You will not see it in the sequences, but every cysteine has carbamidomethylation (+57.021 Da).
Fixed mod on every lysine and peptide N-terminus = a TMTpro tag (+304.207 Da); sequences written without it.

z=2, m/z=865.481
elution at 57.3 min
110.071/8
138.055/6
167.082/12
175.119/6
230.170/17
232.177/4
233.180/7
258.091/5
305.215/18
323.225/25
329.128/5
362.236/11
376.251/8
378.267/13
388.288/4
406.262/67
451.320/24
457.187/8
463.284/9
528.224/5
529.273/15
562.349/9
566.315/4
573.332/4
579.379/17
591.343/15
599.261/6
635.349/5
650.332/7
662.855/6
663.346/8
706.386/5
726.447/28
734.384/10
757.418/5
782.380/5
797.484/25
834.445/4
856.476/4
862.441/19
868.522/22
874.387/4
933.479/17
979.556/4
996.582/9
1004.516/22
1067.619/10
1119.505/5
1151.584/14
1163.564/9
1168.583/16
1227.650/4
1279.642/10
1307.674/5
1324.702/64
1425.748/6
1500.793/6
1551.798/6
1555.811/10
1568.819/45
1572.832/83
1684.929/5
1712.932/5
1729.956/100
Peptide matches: {"TPCAQAAFQK": "99%"}
Calculated mass: 1728.9478 Da | Share of listed intensity explained: 61% | Measured neutral mass: 1728.947 Da | Peptide ends: one end was not made by the enzyme
Peak assignments:
| m/z | ion |
|---|---|
| 451.320 | y1 |
| 579.379 | y2 |
| 726.447 | y3 |
| 797.484 | y4 |
| 868.522 | y5 |
| 996.582 | y6 |
| 1067.619 | y7 |
| 1227.650 | y8 |
| 1324.702 | y9 |
| 662.855 | y9(2+) |
| 406.262 | b1 |
| 663.346 | b3 |
| 734.384 | b4 |
| 862.441 | b5 |
| 933.479 | b6 |
| 1004.516 | b7 |
| 1151.584 | b8 |
| 1279.642 | b9 |
| 562.349 | y2-NH3 |
| 979.556 | y6-NH3 |
| 1307.674 | y9-NH3 |
| 378.267 | a1 |
| 635.349 | a3 |
| 706.386 | a4 |
| 834.445 | a5 |
| 856.476 | precursor-H2O(2+) |
| 1729.956 | precursor |
| 258.091 | internal-PC |
| 329.128 | internal-PCA |
| 457.187 | internal-PCAQ |
| 528.224 | internal-PCAQA |
| 599.261 | internal-PCAQAA |
| 305.215 | intact tag |

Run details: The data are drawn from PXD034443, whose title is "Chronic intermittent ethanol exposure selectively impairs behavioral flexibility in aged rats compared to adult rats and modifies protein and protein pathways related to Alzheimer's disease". The sample under study is from Rattus norvegicus. Experimental condition: material: hippocampus; time: young adult (8 weeks old at start); tmt mix: ethanol gavage and water gavage rats; fraction: 9. Proteins were cut into peptides with trypsin. Mass spectrometer used: Q Exactive HF.